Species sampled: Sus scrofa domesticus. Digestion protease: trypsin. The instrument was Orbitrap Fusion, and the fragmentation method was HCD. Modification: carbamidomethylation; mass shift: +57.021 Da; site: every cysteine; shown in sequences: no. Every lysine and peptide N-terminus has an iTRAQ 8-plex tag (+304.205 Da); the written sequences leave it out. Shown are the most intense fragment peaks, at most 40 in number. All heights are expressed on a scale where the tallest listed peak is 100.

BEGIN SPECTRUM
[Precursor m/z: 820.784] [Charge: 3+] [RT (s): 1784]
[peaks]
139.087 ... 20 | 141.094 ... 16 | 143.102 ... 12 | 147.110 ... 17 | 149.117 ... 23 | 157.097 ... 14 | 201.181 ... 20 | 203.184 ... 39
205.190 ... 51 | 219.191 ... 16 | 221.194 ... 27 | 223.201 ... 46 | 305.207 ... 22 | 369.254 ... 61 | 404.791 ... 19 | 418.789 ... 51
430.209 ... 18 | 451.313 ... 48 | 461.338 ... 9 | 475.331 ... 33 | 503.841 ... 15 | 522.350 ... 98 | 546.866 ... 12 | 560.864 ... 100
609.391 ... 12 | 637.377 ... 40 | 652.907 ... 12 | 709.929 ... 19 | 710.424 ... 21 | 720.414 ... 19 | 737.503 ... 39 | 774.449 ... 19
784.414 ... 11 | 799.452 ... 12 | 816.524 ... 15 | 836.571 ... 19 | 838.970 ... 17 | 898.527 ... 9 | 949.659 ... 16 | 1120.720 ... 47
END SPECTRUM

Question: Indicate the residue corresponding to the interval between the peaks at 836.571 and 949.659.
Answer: Peak-to-peak difference 113.088; matches leucine or isoleucine (L/I), residue mass 113.084.

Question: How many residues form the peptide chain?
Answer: 14 amino acid residues.

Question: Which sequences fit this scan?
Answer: KVLGNPSNEEM[Oxidation]N[Deamidated]AK
Estimated confidence: 0.99

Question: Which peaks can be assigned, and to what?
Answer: b_1^2 at 369.25, b_2^2 at 418.79, y_1 at 451.31, b_3^2 at 475.33, b_4^2 at 503.84, y_2 at 522.35, b_5^2 at 560.86, b_6^2 at 609.39, y_3 at 637.38, b_7^2 at 652.91, b_8^2 at 709.93, b_8^2 13C at 710.42, y_4-CH4SO at 720.41, b_1 at 737.50, b_9^2 at 774.45, y_4 at 784.41, p-CH4SO^3 at 799.45, b_2 at 836.57, b_10^2 at 838.97, b_3 at 949.66, b_5 at 1120.72

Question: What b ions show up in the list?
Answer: b1, b2, b3, b4, b5, b6, b7, b8, b9 and b10.

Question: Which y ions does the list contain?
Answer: y1, y2, y3 and y4.

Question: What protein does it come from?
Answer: Myosin light chain 1/3, skeletal muscle isoform (A0A8D2BMX3), residues 215 to 228 (other genes whose proteins hold it: 23).